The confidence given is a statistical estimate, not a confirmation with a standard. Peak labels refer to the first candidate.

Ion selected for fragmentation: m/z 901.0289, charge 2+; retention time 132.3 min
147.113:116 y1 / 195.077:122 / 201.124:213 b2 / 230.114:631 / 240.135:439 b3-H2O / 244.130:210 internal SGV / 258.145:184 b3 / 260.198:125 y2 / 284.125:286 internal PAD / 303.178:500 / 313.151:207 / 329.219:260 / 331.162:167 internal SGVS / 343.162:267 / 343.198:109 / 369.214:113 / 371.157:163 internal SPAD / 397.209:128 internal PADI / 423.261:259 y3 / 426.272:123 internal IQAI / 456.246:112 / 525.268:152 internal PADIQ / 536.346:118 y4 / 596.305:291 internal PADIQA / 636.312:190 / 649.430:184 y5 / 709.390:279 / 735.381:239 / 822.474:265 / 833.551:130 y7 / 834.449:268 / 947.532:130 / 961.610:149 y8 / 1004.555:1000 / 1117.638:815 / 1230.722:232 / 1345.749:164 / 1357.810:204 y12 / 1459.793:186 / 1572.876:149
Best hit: ISGVSPADIQAILIYLK - 0.99
Backbone bonds with an ion: 10 of 16 | Measured neutral mass: 1800.043 Da
Probably mixed in: TQLNDIIGLVVFADAGR/2 at m/z 901.50, with b2 (230.114), y3 (303.178), b3 (343.198), y6 (636.312), y7 (735.381), y8 (834.449), y9 (947.532), y10 (1004.555), y11 (1117.638), y12 (1230.722), y13 (1345.749), y14 (1459.793), y15 (1572.876)

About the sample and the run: Derived from Fusobacterium nucleatum subsp. nucleatum ATCC 23726. The sample: strain: ATCC 23726; material: cells; genome: NZ_CP028109.1. The peptides result from digestion with trypsin. Note that the data were acquired on Orbitrap Fusion with HCD fragmentation.